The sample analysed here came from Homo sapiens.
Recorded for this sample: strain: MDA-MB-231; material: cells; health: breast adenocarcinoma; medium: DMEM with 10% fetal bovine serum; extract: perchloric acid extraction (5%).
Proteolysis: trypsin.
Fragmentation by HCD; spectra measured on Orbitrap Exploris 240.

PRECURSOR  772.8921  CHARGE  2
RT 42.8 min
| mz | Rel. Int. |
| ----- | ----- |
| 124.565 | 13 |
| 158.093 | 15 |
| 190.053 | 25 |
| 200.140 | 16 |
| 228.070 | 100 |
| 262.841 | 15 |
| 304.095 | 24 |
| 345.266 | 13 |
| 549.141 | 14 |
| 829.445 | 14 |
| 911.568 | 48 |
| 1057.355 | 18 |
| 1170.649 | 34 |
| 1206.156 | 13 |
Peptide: [Acetyl]-M[Oxidation]NAGSDPVVIVSAAR [90%]
Mods: acetylation on the N-terminus and oxidation on M1; Molecular formula: C64H109N19O23S; Precursor mass error: +2.1 ppm; Cleavages seen: 4 of 14; Protein match: Acetyl-CoA acetyltransferase, cytosolic (ACAT2, Q9BWD1); Residues: 1-15; Measured neutral mass: 1543.770 Da; Order not fixed by the main ion series: G4-D6, P7-R15
Assigned peaks: y9 = 911.57 | y12 = 1170.65 | b1 = 190.05 | b2 = 304.10 | y1-NH3 = 158.09